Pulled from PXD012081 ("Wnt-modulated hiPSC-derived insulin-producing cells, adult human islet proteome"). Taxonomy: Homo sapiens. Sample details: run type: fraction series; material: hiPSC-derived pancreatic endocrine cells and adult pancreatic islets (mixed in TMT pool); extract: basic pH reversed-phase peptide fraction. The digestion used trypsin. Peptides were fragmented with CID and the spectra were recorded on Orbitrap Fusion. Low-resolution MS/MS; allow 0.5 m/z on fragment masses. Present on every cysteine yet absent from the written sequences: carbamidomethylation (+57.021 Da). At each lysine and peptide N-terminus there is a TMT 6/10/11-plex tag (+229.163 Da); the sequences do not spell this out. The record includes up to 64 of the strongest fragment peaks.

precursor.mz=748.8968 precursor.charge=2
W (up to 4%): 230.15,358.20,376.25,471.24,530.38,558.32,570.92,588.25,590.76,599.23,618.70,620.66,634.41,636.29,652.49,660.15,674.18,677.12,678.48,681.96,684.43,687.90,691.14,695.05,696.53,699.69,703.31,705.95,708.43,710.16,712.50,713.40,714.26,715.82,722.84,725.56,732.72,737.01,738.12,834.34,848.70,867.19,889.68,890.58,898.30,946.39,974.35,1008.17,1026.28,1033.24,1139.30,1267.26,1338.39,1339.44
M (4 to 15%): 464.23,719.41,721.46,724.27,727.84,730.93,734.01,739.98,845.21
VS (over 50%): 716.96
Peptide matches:
  QLQMDEM(ox)K (prob. 90%)
Modifications: oxidation on M7
Matched intensity: 9%
Bonds covered: 1 of 7
From protein: Optineurin (OPTN, Q96CV9)
Location: 441-448
Protein's organism: Homo sapiens
Measured neutral mass: 1495.779 Da
Order not fixed by the main ion series: Q1-D5, E6-K8
Peak labels: 652.49 y3, 713.40 b4-NH3, 714.26 b4-NH3 M+1, 739.98 prec-H2O 2+, 845.21 b5